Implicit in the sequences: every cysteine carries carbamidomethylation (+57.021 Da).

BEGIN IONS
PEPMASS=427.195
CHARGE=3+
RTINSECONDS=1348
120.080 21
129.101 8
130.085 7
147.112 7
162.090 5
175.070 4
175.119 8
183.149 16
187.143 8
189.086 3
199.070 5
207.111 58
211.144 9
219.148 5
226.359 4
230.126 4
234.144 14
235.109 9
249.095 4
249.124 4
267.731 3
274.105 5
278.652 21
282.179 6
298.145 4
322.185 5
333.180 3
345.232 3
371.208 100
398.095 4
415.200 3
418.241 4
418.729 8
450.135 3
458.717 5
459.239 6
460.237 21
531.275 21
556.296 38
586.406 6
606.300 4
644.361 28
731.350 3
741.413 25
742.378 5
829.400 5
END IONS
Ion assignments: 120.08 -> imm. F, 175.12 -> y1, 207.11 -> a2, 230.13 -> y3²⁺, 235.11 -> b2, 274.11 -> SAD internal, 278.65 -> y4²⁺, 322.19 -> y2, 415.20 -> y7²⁺, 458.72 -> y8²⁺, 459.24 -> y3, 556.30 -> y4, 829.40 -> y7
Proposed sequence: SFESSADPHFR
Estimated probability: 0.99
Close rivals: n/a
Modified residues: none; Elemental formula: C56H78N16O19; Theoretical neutral mass: 1278.5629 Da; Explained intensity: 35%; Protein match: RanBD1 domain-containing protein (glel-1, Q9XW62); Order not shown by the fragments: S1-F2, S5-D7

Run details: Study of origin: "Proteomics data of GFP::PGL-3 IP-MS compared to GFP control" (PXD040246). Species: Caenorhabditis elegans. Sample details: material: embryos; treatment: heat stress (26 °C); extract: GFP-Trap immunoprecipitation. For digestion, trypsin was used. The instrument was Orbitrap Exploris 480, and the fragmentation method was HCD.